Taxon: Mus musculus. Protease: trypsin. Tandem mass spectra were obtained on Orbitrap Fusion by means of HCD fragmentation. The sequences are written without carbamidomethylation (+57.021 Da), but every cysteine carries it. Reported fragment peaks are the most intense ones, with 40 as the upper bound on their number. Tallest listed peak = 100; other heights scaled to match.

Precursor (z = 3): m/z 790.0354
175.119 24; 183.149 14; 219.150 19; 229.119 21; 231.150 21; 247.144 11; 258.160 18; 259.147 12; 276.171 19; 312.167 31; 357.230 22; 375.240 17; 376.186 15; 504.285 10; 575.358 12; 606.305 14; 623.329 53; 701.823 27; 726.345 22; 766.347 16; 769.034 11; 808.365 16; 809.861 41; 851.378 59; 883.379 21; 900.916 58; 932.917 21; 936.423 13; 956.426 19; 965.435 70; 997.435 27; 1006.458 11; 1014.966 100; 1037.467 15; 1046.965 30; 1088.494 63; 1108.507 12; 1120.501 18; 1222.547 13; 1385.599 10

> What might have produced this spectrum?
KFVEVM(ox)SEYNATQSDYRER
Assignment confidence: 99%

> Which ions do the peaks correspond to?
[(175.119, "y1+"), (219.150, "int(FV-CO)"), (229.119, "int(VE)"), (247.144, "int(FV)"), (258.160, "b2-H2O+"), (259.147, "b2-NH3+"), (276.171, "b2+"), (312.167, "y4++"), (357.230, "b3-H2O+"), (375.240, "b3+"), (376.186, "int(FVE)"), (504.285, "b4+"), (606.305, "y4-NH3+"), (623.329, "y4+"), (701.823, "y11++"), (766.347, "y12++"), (808.365, "y6-NH3+"), (809.861, "y13++"), (851.378, "y14-CH4SO++"), (883.379, "y14++"), (900.916, "y15-CH4SO++"), (932.917, "y15++"), (936.423, "y7-NH3+"), (965.435, "y16-CH4SO++"), (997.435, "y16++"), (1014.966, "y17-CH4SO++"), (1037.467, "y8-NH3+"), (1046.965, "y17++"), (1088.494, "b18-H2O++"), (1108.507, "y9-NH3+"), (1120.501, "y18++"), (1222.547, "y10-NH3+"), (1385.599, "y11-NH3+")]

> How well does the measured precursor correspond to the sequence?
The computed m/z is 790.0340; the error is therefore +1.8 ppm.

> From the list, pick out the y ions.
y1, y4, y11, y12, y13, y14, y15, y16, y17 and y18.

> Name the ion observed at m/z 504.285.
For m/z 504.285, the assignment is b4+: the first 4 residues (KFVE), charge 1+.